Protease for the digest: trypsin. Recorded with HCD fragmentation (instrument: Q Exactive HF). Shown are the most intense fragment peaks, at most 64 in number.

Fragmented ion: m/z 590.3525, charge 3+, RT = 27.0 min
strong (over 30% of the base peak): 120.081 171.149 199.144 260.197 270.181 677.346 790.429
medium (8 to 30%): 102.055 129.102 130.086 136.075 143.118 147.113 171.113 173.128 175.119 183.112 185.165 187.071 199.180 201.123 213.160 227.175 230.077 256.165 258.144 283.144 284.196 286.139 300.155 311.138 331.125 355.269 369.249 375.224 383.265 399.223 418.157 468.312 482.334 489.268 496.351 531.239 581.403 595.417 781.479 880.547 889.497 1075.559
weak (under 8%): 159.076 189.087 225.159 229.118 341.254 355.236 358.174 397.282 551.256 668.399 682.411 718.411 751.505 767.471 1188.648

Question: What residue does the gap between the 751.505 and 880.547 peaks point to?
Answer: A difference of 129.042 is observed; it matches glutamate (E), residue mass 129.043.

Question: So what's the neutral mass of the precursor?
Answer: Using (m/z − 1.00728) × 3, the mass is 1768.036 Da.

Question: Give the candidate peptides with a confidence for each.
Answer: VVVGLLLGEVISTNDLK
Confidence in the match: 99%

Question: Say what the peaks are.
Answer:
m/z 147.113: y1
m/z 260.197: y2
m/z 375.224: y3
m/z 489.268: y4
m/z 677.346: y6
m/z 790.429: y7
m/z 889.497: y8
m/z 1075.559: y10
m/z 1188.648: y11
m/z 199.144: b2
m/z 355.236: b4
m/z 468.312: b5
m/z 581.403: b6
m/z 751.505: b8
m/z 880.547: b9
m/z 129.102: y1-H2O
m/z 130.086: y1-NH3
m/z 171.149: a2
m/z 143.118: int GL-CO
m/z 159.076: int GE-CO
m/z 171.113: int GL
m/z 173.128: int IS-CO
m/z 183.112: int IS-H2O
m/z 185.165: int VI-CO
m/z 187.071: int GE
m/z 189.087: int ST
m/z 199.180: int LL-CO
m/z 201.123: int IS
m/z 213.160: int VI
m/z 227.175: int LL
m/z 229.118: int EV
m/z 230.077: int ND
m/z 256.165: int VVG
m/z 270.181: int VGL
m/z 284.196: int GLL
m/z 286.139: int GEV
m/z 300.155: int LGE
m/z 331.125: int TND
m/z 369.249: int VVGL
m/z 383.265: int VGLL
m/z 397.282: int GLLL
m/z 399.223: int LGEV
m/z 418.157: int STND
m/z 102.055: immonium E

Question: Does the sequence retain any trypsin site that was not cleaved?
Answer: No missed sites.